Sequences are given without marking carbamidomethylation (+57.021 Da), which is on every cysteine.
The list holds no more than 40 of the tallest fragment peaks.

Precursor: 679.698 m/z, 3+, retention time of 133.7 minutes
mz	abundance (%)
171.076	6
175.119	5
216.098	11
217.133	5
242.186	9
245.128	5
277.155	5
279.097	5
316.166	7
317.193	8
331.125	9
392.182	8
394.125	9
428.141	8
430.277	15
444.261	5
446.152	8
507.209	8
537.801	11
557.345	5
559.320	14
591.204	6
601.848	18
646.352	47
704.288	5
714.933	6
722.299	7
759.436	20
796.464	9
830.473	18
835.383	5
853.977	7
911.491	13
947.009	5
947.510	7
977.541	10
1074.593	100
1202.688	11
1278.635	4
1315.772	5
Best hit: SGADDYLLKPFALSELAAR, moderate; else SGADDYLIKPFALSELAAR, very weak
Mass alone cannot separate the I and L versions.
Precursor neutral mass: 2036.072 Da
Peak annotations under the best match: 175.119 y1; 317.193 y3; 430.277 y4; 559.320 y5; 646.352 y6; 759.436 y7; 830.473 y8; 977.541 y9; 1074.593 y10; 537.801 y10++; 1202.688 y11; 601.848 y11++; 1315.772 y12; 714.933 y13++; 796.464 y14++; 853.977 y15++; 911.491 y16++; 947.009 y17++; 216.098 b3; 331.125 b4; 446.152 b5; 722.299 b7; 835.383 b8; 1278.635 b12; 428.141 b5-H2O; 591.204 b6-H2O; 704.288 b7-H2O; 217.133 internal PF-CO; 242.186 internal LK; 245.128 internal PF; 277.155 internal YL; 279.097 internal DY; 316.166 internal PFA; 392.182 internal DYL; 394.125 internal DDY; 444.261 internal KPFA; 507.209 internal DDYL; 947.510 y17++ M+1

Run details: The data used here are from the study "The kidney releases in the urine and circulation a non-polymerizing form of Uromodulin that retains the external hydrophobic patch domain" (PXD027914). Sample conditions: organism: Homo sapiens; method: Orbitrap Fusion Lumos, trypsin digest, EThcD. Proteolytic enzyme: trypsin. Fragmentation type: HCD.